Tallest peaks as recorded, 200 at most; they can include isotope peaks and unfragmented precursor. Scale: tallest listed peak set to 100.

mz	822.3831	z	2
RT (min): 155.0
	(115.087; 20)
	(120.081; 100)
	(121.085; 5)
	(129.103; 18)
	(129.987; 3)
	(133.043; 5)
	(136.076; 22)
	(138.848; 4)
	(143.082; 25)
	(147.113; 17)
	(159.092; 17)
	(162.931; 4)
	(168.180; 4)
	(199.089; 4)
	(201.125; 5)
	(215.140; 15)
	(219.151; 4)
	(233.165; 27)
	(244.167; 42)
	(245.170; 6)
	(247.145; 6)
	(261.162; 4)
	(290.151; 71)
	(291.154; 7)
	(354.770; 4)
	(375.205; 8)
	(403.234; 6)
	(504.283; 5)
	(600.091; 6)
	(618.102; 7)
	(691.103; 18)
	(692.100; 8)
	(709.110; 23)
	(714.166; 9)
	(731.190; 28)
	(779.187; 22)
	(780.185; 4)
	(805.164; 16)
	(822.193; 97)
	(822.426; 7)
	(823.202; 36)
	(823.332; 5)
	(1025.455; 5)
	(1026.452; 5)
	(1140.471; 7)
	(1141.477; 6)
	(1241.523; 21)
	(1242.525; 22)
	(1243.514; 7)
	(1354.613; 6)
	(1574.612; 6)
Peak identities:
  115.087 a1
  120.081 F immonium
  121.085 F immonium M+1
  129.103 y1-H2O
  143.082 b1
  147.113 y1
  215.140 IT internal
  233.165 FI-CO internal
  244.167 y2
  245.170 y2 M+1
  261.162 FI internal
  290.151 b2
  291.154 b2 M+1
  375.205 y3
  403.234 b3
  504.283 b4
  1025.455 y8
  1026.452 y8 M+1
  1140.471 y9
  1141.477 y9 M+1
  1241.523 y10
  1242.525 y10 M+1
  1354.613 y11
Proposed peptide: [+43.0058]-VFITDNFEEMMPK (85%)
Mods: carbamylation on the N-terminus
Molecular formula: C73H110N16O23S2
Theoretical neutral mass: 1642.7371 Da
Error: +8.8 ppm
Bonds covered: 8 of 12
Species: Nematostella vectensis
Observed mass: 1642.752 Da

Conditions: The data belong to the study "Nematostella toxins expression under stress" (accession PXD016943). Sample: Nematostella vectensis. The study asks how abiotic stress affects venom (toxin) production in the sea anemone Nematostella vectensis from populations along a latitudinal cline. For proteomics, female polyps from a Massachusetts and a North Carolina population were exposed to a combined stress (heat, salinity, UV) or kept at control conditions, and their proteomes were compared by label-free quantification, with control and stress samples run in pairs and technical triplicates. Protease: trypsin. Data were collected with HCD fragmentation on Q Exactive.